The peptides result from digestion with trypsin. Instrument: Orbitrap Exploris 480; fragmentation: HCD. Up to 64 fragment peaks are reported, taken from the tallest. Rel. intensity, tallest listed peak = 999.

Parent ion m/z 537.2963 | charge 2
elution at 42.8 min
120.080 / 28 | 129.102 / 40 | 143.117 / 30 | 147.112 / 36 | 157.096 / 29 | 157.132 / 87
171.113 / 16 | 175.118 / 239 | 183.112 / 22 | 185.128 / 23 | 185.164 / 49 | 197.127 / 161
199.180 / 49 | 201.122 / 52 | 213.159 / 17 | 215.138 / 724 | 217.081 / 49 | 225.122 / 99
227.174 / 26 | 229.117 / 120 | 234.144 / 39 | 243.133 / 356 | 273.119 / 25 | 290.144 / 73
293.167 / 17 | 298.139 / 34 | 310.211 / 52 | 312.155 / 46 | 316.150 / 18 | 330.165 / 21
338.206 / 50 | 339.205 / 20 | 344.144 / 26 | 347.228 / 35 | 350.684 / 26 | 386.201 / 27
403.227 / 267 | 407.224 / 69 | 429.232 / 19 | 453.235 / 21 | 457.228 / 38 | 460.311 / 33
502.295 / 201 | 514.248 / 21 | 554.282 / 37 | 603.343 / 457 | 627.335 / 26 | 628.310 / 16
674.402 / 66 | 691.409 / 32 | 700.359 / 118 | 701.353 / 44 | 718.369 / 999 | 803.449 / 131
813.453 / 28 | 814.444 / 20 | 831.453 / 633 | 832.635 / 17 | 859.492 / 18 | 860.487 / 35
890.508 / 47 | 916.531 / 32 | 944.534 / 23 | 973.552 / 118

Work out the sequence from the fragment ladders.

With a charge of 2+, the precursor at m/z 537.2963 amounts to 1072.578 Da as a neutral molecule.

y ions: C-terminus first, starting mass water plus a proton (19.018):
y1 175.118: +156.100 = R
y2 290.144: +115.026 = D
y3 403.227: +113.083 = L/I
y4 502.295: +99.068 = V
y5 603.343: +101.048 = T
y6 718.369: +115.026 = D
y7 831.453: +113.084 = L/I
y8 944.534: +113.081 = L/I
Final y -> MH+: 129.05 = E

We match the spectrum to ELIDTVLDR, calculated mass 1072.576 Da. The masses do not tell L from I, so that choice is not read from the ladders.

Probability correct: 99%
What each peak is:
y1 175.12
internal TV-H2O 183.11
internal VL-CO 185.16
internal LI-CO 199.18
internal TV 201.12
internal VL 213.16
a2 215.14
internal DT 217.08
b2-H2O 225.12
internal LI 227.17
internal ID 229.12
b2 243.13
y2-NH3 273.12
y2 290.14
y5-H2O 2+ 293.17
internal DTV-H2O 298.14
internal IDT-H2O 312.16
internal DTV 316.15
internal IDT 330.17
b3-H2O 338.21
y6-H2O 2+ 350.68
y3-NH3 386.20
y3 403.23
y7-H2O 2+ 407.22
internal IDTV 429.23
b4-H2O 453.24
y4 502.30
b5-H2O 554.28
y5 603.34
y6-H2O 700.36
y6 718.37
y7 831.45
y8 944.53